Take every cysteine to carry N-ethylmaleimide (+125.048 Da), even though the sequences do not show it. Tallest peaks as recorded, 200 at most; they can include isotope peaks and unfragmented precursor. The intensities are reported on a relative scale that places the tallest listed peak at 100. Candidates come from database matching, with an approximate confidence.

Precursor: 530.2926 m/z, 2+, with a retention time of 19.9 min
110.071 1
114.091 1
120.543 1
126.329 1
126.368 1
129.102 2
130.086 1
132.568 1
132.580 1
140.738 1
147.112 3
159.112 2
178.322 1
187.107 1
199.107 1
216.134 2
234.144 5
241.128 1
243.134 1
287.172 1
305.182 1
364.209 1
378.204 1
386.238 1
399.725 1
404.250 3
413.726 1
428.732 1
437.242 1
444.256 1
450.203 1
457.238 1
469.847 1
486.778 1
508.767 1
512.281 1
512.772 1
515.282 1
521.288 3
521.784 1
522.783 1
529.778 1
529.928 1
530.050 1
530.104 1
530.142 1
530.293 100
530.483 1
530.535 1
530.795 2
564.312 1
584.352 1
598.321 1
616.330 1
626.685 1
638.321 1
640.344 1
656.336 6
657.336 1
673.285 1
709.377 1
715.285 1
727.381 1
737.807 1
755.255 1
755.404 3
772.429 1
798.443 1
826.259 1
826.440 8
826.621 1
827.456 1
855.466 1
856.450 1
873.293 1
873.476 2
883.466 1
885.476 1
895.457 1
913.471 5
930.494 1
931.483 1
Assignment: SVTRPDVASK
Conf.: 99%
Also possible: none close
Calculated mass: 1058.5720 Da
Explained intensity: 93%
Backbone bonds with an ion: 8 of 9
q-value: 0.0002
Stretches of unproven order: P5-D6
Fragment assignments: 129.102 (y(1)-H2O); 130.086 (y(1)-NH3); 147.112 (y(1)); 159.112 (a(2)); 187.107 (b(2)); 216.134 (y(2)-H2O); 234.144 (y(2)); 287.172 (y(3)-H2O); 305.182 (y(3)); 378.204 (b(7) 2+); 386.238 (y(4)-H2O); 404.250 (y(4)); 413.726 (b(8) 2+); 428.732 (y(8)-NH3 2+); 437.242 (y(8) 2+); 444.256 (b(4)); 457.238 (b(9) 2+); 486.778 (y(9) 2+); 521.288 (parent-H2O 2+); 530.293 (parent 2+); 530.795 (parent 2+ isotope); 598.321 (y(6)-H2O); 616.330 (y(6)); 638.321 (b(6)-H2O); 656.336 (b(6)); 657.336 (b(6) isotope); 755.404 (b(7)); 772.429 (y(7)); 798.443 (a(8)); 826.440 (b(8)); 855.466 (y(8)-H2O); 856.450 (y(8)-NH3); 873.476 (y(8)); 885.476 (a(9)); 895.457 (b(9)-H2O); 913.471 (b(9))

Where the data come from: Species listed for the study: Yarrowia lipolytica and Rhodotorula toruloides. Recorded for this sample: strain: IFO0880; material: cells; method: label-free data-dependent acquisition, Orbitrap Fusion Lumos. Peptides were produced with trypsin as the protease. Fragmentation by HCD.